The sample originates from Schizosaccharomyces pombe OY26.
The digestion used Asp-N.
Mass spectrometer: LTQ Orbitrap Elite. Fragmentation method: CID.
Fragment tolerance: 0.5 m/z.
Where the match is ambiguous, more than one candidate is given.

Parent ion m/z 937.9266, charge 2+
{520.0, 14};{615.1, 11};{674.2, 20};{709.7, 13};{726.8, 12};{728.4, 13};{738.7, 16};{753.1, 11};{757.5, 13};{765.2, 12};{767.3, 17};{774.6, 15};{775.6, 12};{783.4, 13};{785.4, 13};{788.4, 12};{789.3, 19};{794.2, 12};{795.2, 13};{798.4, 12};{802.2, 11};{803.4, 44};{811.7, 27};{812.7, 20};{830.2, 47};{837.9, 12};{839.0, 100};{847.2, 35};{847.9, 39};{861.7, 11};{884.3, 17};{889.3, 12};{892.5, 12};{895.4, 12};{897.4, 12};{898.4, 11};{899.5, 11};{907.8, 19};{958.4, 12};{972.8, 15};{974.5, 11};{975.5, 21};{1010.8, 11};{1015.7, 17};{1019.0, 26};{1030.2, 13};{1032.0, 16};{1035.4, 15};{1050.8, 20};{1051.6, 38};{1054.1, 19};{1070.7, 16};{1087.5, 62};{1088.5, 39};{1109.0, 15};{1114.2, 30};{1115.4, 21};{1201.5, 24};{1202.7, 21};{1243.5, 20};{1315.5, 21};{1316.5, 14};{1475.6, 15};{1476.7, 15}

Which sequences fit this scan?
DQFELQRGLNNC(+57.02)FAY (secure, 99%)

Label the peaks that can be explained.
1087.5 → b9+
1088.5 → b9+ isotope
847.2 → b14++
1114.2 → y9+
1201.5 → b10+
1202.7 → b10+ isotope
1115.4 → y9+ isotope
1315.5 → b11+
674.2 → y5+
884.3 → y7-NH3+
1476.7 → b12+ isotope
1475.6 → b12+
1316.5 → b11+ isotope
520.0 → b4+
958.4 → y8+
889.3 → a7+
974.5 → b8+

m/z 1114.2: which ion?
You are looking at y9+ at m/z 1114.2, which corresponds to the last 9 residues (RGLNNCFAY), charge 1+.

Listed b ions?
b4, b8, b9, b10, b11, b12 and b14.